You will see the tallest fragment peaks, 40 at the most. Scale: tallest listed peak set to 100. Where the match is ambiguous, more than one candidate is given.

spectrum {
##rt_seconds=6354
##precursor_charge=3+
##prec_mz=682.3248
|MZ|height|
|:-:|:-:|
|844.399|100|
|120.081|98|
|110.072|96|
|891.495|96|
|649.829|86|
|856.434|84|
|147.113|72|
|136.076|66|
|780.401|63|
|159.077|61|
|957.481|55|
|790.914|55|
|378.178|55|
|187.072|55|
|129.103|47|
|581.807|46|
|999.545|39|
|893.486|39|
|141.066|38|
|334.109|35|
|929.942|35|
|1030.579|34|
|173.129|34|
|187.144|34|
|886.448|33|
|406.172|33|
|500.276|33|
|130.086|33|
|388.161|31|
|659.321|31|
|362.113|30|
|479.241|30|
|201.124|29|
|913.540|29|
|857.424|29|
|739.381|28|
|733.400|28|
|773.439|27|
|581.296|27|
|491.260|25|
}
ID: GEM[Oxidation]MDLQH[Carbamidomethyl]GSLFLQTHK (0.35); or other (0.65)
What each peak is: 110.072 immonium H, 120.081 immonium F, 129.103 y1-H2O, 130.086 y1-NH3, 147.113 y1, 159.077 a2, 187.072 b2, 334.109 b3, 733.400 y12^2, 773.439 y6, 790.914 y13^2, 856.434 y14^2, 1030.579 y9

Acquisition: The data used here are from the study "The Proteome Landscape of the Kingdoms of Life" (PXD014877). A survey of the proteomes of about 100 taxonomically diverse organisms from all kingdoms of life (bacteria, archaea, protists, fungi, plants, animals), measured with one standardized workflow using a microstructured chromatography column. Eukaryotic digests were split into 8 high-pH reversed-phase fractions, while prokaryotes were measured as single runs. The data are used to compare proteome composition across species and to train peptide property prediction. Sample details: organism: Gallus gallus; fraction: high-pH fraction 7. Proteins were cut into peptides with trypsin. MS2 spectra: HCD, acquired on Q Exactive.